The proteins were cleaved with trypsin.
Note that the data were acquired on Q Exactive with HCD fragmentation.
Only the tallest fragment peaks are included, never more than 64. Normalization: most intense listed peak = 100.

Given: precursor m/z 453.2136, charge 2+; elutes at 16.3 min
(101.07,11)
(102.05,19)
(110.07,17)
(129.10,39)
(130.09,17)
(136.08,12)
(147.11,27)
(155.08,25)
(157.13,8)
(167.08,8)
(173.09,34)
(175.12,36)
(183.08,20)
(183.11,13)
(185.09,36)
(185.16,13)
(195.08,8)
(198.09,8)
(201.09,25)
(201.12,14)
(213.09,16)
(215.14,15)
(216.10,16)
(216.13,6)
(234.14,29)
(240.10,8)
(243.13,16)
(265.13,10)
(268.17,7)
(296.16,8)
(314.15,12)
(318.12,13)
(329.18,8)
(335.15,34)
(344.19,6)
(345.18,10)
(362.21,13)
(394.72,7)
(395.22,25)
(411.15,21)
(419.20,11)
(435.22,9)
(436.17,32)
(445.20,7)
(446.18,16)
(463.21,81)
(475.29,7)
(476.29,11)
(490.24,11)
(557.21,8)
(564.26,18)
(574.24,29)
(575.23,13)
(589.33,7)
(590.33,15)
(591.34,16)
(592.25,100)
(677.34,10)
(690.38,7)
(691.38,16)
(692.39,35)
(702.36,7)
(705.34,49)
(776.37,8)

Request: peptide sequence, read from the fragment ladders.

Precursor: m/z 453.2136; charge: 2+; neutral mass: 904.413 Da.

y ions, from the C-terminus, starting at water plus a proton (19.018):
y1 175.12: +156.10 = R
y2 335.15: +160.03 = C(+57.02)
y3 463.21: +128.06 = Q
y4 592.25: +129.04 = E
y5 705.34: +113.09 = L/I
y6 776.37: +71.03 = A
Beyond the last y ion, up to the whole peptide (MH+): 129.05 = E

Record: peptide EALEQC(cam)R, matched; mass 904.407 Da, calculated. The masses do not tell L from I, so that choice is not read from the ladders.

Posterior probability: 99%
Fragment ions:
592.25  y4
463.21  y3
705.34  y5
175.12  y1
173.09  a2
335.15  y2
574.24  y4-H2O
201.09  b2
183.08  b2-H2O
102.05  a1
243.13  internal LE
446.18  y3-NH3
215.14  internal LE-CO
575.23  y4-NH3
318.12  y2-NH3
101.07  immonium Q
776.37  y6
296.16  b3-H2O
445.20  y3-H2O